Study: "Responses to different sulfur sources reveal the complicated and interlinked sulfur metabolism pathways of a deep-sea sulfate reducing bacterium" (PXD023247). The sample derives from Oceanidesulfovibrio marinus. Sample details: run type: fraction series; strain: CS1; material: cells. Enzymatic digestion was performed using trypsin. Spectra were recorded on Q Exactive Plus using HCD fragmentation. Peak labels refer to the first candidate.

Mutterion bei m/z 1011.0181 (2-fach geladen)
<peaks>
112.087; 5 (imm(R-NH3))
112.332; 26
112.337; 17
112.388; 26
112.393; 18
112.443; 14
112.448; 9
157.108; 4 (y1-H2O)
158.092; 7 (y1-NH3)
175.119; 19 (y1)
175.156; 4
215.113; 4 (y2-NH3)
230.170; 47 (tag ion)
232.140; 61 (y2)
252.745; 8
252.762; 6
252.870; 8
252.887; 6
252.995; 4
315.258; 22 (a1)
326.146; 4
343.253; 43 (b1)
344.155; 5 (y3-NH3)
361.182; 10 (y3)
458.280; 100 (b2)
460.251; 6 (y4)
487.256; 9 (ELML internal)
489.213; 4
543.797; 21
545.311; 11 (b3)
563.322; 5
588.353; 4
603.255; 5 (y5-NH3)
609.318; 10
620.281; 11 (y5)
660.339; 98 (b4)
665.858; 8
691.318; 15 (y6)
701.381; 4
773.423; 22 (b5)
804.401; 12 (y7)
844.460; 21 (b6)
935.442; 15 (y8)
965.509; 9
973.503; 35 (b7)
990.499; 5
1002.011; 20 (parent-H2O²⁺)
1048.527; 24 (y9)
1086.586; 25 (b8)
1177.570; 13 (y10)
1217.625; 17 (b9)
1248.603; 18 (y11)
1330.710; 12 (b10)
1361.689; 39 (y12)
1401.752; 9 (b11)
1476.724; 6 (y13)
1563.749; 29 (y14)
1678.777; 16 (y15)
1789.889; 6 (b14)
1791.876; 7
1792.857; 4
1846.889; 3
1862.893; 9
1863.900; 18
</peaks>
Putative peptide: (+229.16)-LDSDLAELMLAC(+57.02)VEGR - high, 99%
Mods: a TMT 6/10/11-plex tag on the N-terminus and carbamidomethylation on C12; Explained intensity: 76%; Bonds covered: 15 of 15; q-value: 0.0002; Protein's organism: Oceanidesulfovibrio marinus; Observed mass: 2020.022 Da